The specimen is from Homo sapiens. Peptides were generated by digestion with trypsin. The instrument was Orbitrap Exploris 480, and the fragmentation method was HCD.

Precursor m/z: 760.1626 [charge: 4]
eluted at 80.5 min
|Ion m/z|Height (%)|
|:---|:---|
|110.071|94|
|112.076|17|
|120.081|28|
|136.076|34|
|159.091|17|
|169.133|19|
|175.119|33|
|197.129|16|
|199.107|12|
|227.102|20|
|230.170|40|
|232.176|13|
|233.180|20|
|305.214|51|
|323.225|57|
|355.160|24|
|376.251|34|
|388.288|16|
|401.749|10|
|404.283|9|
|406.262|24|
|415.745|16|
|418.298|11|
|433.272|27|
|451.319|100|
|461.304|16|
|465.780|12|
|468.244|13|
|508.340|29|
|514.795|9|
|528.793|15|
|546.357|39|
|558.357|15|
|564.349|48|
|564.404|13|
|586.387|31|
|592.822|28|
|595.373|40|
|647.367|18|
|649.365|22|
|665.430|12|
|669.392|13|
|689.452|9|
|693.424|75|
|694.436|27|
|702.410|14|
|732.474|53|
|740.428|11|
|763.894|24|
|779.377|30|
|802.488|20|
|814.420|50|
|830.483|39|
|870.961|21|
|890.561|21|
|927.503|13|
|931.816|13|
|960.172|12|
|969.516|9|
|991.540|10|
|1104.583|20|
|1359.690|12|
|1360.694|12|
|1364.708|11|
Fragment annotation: 110.071 is imm. H, 693.424 is b3+, 305.214 is cleaved tag, 814.420 is y12++, 546.357 is b2+, 830.483 is b4+, 136.076 is imm. Y, 175.119 is y1+, 779.377 is y7+, 120.081 is imm. F, 592.822 is b7++, 433.272 is b1+, 355.160 is internal PEQ, 763.894 is y11++, 649.365 is b8++, 870.961 is y13++, 1104.583 is y17++, 802.488 is a4+, 415.745 is b4++, 528.793 is b6++, 927.503 is y14++, 468.244 is internal PEQL, 665.430 is a3+, 991.540 is y15++
Shortlist:
  [TMTpro]-QLFHPEQLITGK[TMTpro]E[Methyl]DAANNYAR (uncertain)
  [TMTpro]-QLFHPEQLITGK[TMTpro]ED[Methyl]AANNYAR (uncertain)
The site of the modification is ambiguous.
Neutral mass: 3036.621 Da